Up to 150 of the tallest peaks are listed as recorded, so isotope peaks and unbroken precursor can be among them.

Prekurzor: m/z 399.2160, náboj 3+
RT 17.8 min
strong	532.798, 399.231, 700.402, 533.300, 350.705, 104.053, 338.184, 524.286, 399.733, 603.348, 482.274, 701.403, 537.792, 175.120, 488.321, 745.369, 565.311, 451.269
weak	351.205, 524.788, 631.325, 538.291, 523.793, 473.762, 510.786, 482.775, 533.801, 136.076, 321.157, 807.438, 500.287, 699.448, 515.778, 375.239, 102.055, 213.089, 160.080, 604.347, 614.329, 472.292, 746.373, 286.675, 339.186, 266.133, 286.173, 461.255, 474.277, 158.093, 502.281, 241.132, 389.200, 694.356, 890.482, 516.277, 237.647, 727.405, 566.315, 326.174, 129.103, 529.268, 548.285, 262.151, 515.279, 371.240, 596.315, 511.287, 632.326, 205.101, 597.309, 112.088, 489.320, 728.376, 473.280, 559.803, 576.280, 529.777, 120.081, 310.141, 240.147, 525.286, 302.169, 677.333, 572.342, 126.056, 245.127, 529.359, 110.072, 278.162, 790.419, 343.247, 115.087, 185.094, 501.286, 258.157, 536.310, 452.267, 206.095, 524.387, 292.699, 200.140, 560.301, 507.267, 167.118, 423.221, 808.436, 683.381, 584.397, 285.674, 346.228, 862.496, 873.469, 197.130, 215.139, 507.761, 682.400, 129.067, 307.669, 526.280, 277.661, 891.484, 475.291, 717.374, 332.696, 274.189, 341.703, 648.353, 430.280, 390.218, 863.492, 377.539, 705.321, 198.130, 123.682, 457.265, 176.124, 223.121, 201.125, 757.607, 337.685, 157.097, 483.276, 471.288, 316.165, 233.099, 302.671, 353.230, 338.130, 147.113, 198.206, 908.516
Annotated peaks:
y(1) 175.120
y(2) 338.184
y(3) 451.269
y(4) 565.311
y(5) 694.356
y(6) 807.438
y(7)^2 482.274
y(8)^2 532.798
b(2) 233.099
b(3) 389.200
b(4) 502.281
b(5) 631.325
b(5)^2 316.165
b(6) 745.369
y(1)-17 158.093
y(2)-17 321.157
y(4)-17 548.285
y(5)-17 677.333
y(6)-17 790.419
y(7)-17^2 473.762
y(8)-18^2 523.793
y(8)-17^2 524.286
a(2) 205.101
a(6) 717.374
int(TR-18) 240.147
int(TR) 258.157
int(TRL-18) 353.230
int(TRL) 371.240
int(TRLE) 500.287
immonium E 102.055
immonium M 104.053
immonium R-17 112.088
immonium Y 136.076
y(1) 13C 176.124
y(2) 13C 339.186
y(7)^2 13C 482.775
y(7)^2 13C2 483.276
int(TRLE) 13C 501.286
y(8)-17^2 13C 524.788
y(8)-17^2 13C2 525.286
y(8)^2 13C 533.300
y(8)^2 13C2 533.801
y(4) 13C 566.315
b(5) 13C 632.326
b(6) 13C 746.373
y(6) 13C 808.436
Hits:
1. MTRLENIYR, 0.99
Modified residues: none
Elemental formula: C51H86N16O15S
Calculated monoisotopic mass: 1194.6179 Da
Mass error: +6.9 ppm
Bonds covered: 8 of 8
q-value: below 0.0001
From protein: Large ribosomal subunit protein uL5 (rplE, Q72CG8)
Location: 1-9
Protein's organism: Nitratidesulfovibrio vulgaris
Order not fixed by the main ion series: none

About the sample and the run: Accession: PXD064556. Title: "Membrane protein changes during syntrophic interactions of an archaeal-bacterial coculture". The study's record names Nitratidesulfovibrio vulgaris str. Hildenborough and Methanococcus maripaludis S2. Conditions of this sample: material: whole cells; medium: CCMA medium, anaerobic, 37 °C; time: stationary phase. Proteolysis: trypsin. The peptide ions were fragmented by HCD; the mass spectrometer was Orbitrap Exploris 480.